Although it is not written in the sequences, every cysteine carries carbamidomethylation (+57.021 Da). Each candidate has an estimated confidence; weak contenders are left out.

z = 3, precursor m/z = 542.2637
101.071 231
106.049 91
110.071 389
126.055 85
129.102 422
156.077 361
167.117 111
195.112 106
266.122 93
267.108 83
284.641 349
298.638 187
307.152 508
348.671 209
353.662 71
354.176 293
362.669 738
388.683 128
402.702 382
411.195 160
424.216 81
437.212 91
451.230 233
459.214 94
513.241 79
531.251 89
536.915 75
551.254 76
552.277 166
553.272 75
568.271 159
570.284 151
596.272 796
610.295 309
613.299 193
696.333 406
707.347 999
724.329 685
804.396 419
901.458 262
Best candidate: NRMGHQPPPPTQQH (99%)
Modifications: none
Molecular formula: C68H105N25O20S
Theoretical neutral mass: 1623.7688 Da
Precursor error: +0.3 ppm
Intensity explained: 74%
Observed mass: 1623.769 Da
Ion assignments: 156.077 -> y1; 513.241 -> y4; 610.295 -> y5; 707.347 -> y6; 354.176 -> y6(2+); 804.396 -> y7; 402.702 -> y7(2+); 901.458 -> y8; 451.230 -> y8(2+); 459.214 -> b4; 596.272 -> b5; 298.638 -> b5(2+); 724.329 -> b6; 362.669 -> b6(2+); 411.195 -> b7(2+); 266.122 -> y2-H2O; 267.108 -> y2-NH3; 353.662 -> b6-H2O(2+); 696.333 -> a6; 167.117 -> int PP-CO; 195.112 -> int PP; 424.216 -> int PPTQ; 552.277 -> int PPTQQ; 101.071 -> imm. Q; 110.071 -> imm. H

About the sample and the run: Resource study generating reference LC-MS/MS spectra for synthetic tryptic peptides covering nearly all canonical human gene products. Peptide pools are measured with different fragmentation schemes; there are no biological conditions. Sample details: run type: standard. Dissociation method: HCD. The peptides are synthetic standards.